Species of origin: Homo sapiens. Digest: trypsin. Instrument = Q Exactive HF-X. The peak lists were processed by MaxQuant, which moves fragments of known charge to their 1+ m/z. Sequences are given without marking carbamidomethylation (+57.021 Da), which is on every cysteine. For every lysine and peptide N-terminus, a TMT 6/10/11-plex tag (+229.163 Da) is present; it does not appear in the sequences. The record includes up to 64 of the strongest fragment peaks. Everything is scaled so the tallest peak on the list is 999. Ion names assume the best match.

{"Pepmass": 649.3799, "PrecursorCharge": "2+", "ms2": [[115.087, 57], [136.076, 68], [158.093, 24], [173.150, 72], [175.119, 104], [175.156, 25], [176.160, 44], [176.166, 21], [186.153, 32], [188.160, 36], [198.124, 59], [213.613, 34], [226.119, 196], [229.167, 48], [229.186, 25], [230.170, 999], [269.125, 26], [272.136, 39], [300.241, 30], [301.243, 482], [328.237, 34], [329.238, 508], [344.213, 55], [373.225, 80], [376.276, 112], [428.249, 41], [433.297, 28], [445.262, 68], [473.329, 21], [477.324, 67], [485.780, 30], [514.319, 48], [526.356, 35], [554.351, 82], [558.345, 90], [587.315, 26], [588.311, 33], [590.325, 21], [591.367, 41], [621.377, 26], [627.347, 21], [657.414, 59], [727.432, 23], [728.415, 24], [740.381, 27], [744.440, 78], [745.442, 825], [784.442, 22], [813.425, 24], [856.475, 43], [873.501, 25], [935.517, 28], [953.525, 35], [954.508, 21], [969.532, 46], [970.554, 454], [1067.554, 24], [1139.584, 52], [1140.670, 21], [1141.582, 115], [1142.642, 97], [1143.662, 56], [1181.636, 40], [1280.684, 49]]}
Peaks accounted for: 376.276 (y1); 433.297 (y2); 621.377 (y4); 784.442 (y5); 329.238 (b1); 514.319 (b3); 301.243 (a1); 136.076 (imm Y); 230.170 (intact tag)
Candidate: VGQYSTGK, 0.98
Mods: only the fixed ones | Calculated monoisotopic mass: 1296.7443 Da | Mass error: +0.7 ppm | Share of listed intensity explained: 38% | Cleavages seen: 5 of 7 | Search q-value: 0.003 | Observed mass: 1296.745 Da | Peptide ends: one end was not made by the enzyme | Order not fixed by the main ion series: G2-Q3, S5-T6